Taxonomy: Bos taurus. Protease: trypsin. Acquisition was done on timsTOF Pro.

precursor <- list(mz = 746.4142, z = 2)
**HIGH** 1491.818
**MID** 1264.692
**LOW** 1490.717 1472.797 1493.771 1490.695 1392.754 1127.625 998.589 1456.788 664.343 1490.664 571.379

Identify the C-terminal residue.
Lysine, written K.

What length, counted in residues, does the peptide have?
Residues: 13.

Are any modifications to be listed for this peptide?
None.

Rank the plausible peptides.
1. VQHEGLQEPLTLK [0.99]

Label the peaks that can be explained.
{"571.379": "y5", "664.343": "b6", "998.589": "y9", "1127.625": "y10", "1264.692": "y11", "1392.754": "y12", "1491.818": "precursor"}

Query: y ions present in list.
y5, y9, y10, y11 and y12.